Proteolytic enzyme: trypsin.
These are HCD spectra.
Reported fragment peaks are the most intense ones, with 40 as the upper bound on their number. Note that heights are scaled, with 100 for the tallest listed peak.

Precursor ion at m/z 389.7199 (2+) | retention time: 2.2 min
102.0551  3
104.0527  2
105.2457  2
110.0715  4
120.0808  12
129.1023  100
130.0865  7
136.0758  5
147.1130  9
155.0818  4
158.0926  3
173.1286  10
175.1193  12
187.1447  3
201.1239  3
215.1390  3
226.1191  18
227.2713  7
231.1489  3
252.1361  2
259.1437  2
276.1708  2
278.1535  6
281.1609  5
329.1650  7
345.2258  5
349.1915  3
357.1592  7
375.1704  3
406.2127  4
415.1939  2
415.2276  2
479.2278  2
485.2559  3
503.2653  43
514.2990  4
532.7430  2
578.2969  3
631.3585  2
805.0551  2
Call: FKPGAMK
ID confidence: very high
Not ruled out: none
Elemental formula: C36H59N9O8S | Theoretical neutral mass: 777.4207 Da | Intensity explained: 70% | Bonds covered: 6 of 6 | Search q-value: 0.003
What each peak is: 129.1023 y1-H2O | 503.2653 y5 | 226.1191 int PGA | 120.0808 F immonium | 147.1130 y1 | 130.0865 y1-NH3 | 357.1592 int PGAM | 278.1535 y2 | 345.2258 a3 | 406.2127 y4 | 349.1915 y3 | 631.3585 y6 | 276.1708 b2 | 252.1361 y5²⁺ | 104.0527 M immonium | 259.1437 b2-NH3